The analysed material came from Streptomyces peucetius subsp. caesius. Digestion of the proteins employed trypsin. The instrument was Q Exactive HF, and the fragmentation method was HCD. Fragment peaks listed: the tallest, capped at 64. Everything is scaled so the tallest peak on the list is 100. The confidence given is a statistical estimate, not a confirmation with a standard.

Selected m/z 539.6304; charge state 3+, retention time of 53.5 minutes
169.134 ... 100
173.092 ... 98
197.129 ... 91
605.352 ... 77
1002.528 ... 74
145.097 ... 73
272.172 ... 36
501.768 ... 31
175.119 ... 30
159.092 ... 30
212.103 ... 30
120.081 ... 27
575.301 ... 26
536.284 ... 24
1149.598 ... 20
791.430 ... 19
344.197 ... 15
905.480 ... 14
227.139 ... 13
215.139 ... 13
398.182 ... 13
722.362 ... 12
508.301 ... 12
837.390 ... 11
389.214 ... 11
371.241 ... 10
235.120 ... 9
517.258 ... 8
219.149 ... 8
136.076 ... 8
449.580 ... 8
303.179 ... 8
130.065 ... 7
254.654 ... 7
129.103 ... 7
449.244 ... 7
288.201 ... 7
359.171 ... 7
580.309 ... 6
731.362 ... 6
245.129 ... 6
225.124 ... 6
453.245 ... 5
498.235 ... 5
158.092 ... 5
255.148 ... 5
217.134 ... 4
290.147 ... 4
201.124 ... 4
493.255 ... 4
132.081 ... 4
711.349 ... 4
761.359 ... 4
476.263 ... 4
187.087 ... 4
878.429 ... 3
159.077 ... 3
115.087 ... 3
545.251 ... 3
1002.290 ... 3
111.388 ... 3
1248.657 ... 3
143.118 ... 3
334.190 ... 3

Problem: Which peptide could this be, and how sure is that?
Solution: TAVPVFPNWPHVPR (confident, 99%)

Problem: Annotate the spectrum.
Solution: {"imm. F": 120.081, "a2": 145.097, "y1-NH3": 158.092, "imm. W": 159.092, "VP-CO internal": 169.134, "b2": 173.092, "y1": 175.119, "VP internal": 197.129, "PN internal": 212.103, "FP-CO internal": 217.134, "PH internal": 235.120, "FP internal": 245.129, "y4 2+": 254.654, "y2-NH3": 255.148, "y2": 272.172, "y5 2+": 303.179, "PHV internal": 334.190, "PVF internal": 344.197, "FPN internal": 359.171, "y3": 371.241, "PNW internal": 398.182, "y11 3+": 449.244, "y11 3+ M+1": 449.580, "y7 2+": 453.245, "y8-NH3 2+": 493.255, "y8 2+": 501.768, "y4": 508.301, "FPNW internal": 545.251, "y9 2+": 575.301, "y5": 605.352, "PNWPHV internal": 731.362, "y6": 791.430, "y7": 905.480, "y8": 1002.528, "y9": 1149.598, "y10": 1248.657}